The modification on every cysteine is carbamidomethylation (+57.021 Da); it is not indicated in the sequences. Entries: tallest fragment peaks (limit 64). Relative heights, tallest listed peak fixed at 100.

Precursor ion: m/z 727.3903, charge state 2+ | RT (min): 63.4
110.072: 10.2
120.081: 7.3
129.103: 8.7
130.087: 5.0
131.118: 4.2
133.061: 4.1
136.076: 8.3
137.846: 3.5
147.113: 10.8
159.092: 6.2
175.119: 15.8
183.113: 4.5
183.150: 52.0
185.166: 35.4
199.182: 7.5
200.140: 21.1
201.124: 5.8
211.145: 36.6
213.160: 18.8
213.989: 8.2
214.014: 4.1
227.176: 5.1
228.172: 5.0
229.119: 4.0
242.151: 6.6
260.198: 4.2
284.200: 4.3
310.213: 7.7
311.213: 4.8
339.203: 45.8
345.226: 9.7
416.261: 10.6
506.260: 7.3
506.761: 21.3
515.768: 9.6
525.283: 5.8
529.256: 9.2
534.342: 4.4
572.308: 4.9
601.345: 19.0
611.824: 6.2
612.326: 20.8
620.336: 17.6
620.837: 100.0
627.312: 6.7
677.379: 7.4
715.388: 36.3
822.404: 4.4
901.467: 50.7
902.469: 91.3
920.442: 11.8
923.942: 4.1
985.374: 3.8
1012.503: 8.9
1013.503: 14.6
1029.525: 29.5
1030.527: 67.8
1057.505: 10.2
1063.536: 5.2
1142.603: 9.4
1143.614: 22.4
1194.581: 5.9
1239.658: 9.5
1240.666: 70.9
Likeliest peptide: IGILHGDVEEMLK (confidence 90%)
Formula: C64H108N16O20S
Calculated mass: 1452.7647 Da
Matched intensity: 8%
Bonds covered: 6 of 12
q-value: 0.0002
Source protein: Xaa-Pro dipeptidase (pepd, Q7SXT5)
Neutral mass: 1452.766 Da
Residues the ladder does not order: I1-I3, G6-E10
Interpreted peaks: y8 at 920.442; y1 at 147.113; y9 at 1057.505; imm H at 110.072; y9 2+ at 529.256; y1-H2O at 129.103; b11 at 1194.581; b10 at 1063.536; y1-NH3 at 130.087; b5 at 534.342; b3 at 284.200; y2 at 260.198
Probably co-isolated: VLPLQWNGQAGLR (2+), giving y1 at 175.119; b2 at 213.160; b3 at 310.213; y3 at 345.226; y4 at 416.261; y6 at 601.345; y7 at 715.388; y8 at 901.467; y9 at 1029.525; y10 at 1142.603; y11 at 1239.658

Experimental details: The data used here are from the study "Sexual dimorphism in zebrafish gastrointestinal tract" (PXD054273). Taxonomy: Danio rerio. Sample conditions: material: gastrointestinal tract. Proteins were digested with trypsin. MS2 spectra: HCD, acquired on Q Exactive HF.